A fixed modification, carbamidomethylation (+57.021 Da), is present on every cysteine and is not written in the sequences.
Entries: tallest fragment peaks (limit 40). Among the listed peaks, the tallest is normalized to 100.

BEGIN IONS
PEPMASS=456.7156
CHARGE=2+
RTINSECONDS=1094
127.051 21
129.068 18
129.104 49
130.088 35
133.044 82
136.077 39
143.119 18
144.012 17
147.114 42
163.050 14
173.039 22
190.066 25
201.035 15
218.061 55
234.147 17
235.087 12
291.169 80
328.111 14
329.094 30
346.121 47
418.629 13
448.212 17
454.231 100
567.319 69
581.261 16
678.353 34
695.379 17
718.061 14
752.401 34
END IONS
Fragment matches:
y_1 147.114
y_2 234.147
y_3 291.169
y_4 454.231
y_5 567.319
y_6 695.379
y_7 752.401
b_2 218.061
b_3 346.121
y_1-H2O 129.104
y_1-NH3 130.088
y_6-NH3 678.353
b_3-H2O 328.111
b_3-NH3 329.094
a_1 133.044
a_2 190.066
Y immonium 136.077
Peptide: CGQLYGSK (prob. 99%)
Modified residues: only the fixed ones
Chemical formula: C38H61N11O13S
Cleavages seen: 7 of 7
Precursor neutral mass: 911.417 Da
Residues whose order the peaks leave open: none

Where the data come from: Enzyme: trypsin. Fragmentation: HCD; instrument: Orbitrap Exploris 480.